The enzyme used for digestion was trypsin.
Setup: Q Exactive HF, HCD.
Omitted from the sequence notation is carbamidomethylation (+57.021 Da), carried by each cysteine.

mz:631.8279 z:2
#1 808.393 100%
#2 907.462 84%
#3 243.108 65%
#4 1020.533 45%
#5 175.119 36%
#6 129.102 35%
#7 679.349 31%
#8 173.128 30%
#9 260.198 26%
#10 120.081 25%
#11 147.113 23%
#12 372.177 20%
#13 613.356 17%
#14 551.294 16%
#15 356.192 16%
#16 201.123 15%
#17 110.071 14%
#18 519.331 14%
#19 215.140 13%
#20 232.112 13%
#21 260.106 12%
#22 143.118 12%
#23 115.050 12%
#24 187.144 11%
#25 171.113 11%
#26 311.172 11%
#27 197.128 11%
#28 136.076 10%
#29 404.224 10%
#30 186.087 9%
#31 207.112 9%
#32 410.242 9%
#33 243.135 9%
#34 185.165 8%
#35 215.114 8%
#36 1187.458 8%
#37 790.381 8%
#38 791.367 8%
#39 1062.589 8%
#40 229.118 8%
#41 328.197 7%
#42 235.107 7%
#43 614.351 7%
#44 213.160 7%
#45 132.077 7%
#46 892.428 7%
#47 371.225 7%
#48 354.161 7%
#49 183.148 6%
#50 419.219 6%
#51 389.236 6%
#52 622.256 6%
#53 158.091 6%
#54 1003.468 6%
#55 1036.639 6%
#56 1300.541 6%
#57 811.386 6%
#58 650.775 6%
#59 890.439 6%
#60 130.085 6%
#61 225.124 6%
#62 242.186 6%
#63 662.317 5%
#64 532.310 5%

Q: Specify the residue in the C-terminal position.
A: R, that is, arginine.

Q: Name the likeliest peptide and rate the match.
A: GGQLVEQFTQR
Posterior probability: 99%

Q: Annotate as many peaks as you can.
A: 808.393 = y6, 907.462 = y7, 243.108 = b3, 175.119 = y1, 679.349 = y5, 120.081 = imm F, 551.294 = y4, 356.192 = b4, 201.123 = internal-VE-CO, 115.050 = b2, 404.224 = y3, 186.087 = internal-GQ, 185.165 = internal-LV-CO, 215.114 = a3, 790.381 = y6-H2O, 791.367 = y6-NH3, 229.118 = internal-VE, 328.197 = a4, 213.160 = internal-LV, 158.091 = y1-NH3, 890.439 = y7-NH3

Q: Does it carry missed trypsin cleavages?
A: There are none.